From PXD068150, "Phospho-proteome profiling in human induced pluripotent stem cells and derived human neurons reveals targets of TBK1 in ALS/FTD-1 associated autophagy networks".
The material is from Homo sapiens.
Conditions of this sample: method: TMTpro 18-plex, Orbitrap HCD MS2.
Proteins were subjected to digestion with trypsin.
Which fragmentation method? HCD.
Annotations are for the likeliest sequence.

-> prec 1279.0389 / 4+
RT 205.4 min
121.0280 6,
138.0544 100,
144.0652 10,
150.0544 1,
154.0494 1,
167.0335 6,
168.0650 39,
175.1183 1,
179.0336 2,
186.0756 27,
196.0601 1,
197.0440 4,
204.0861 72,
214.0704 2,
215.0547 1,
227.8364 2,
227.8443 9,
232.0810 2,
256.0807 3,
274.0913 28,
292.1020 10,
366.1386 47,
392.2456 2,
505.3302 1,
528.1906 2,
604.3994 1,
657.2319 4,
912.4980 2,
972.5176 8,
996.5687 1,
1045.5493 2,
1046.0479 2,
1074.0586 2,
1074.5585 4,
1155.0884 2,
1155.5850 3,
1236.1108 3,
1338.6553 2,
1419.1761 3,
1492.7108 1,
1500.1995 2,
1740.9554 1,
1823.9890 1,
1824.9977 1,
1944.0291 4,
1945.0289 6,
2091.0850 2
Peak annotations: y1 +R (175.1183), b1 +[TMTpro]-S (392.2456), b2 +L (505.3302), b3 +V (604.3994), b6 +TQY (996.5687), ox HexNAc fragment (138.0544), ox HexNAc fragment (144.0652), ox HexNAc-2H2O (168.0650), ox HexNAc-H2O (186.0756), ox HexNAc (204.0861), ox NeuAc-H2O (274.0913), ox NeuAc (292.1020), ox HexHexNAc (366.1386), ox Hex2HexNAc (528.1906), ox HexHexNAcNeuAc (657.2319), Y1++ (972.5176), Y1+Fuc++ (1045.5493), Y2++ (1074.0586), Y3++ (1155.0884), Y4++ (1236.1108), Y0 (1740.9554), Y1 (1944.0291), Y1+Fuc++ 13C (1046.0479), Y2++ 13C (1074.5585), Y3++ 13C (1155.5850), Y1 13C (1945.0289)
Leading candidate: [TMTpro]-SLVTQYLN[Glycan:HexNAc6Hex7Fuc1NeuAc3]ATGNR
Probability: 0.90
Theoretical neutral mass: 5112.1393 Da
Backbone bonds with an ion: 5 of 12
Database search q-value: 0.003
Source protein: Amino acid transporter heavy chain SLC3A2 (SLC3A2, P08195)
Neutral mass: 5112.126 Da
Order taken from the database: T4-Y6, L7-N12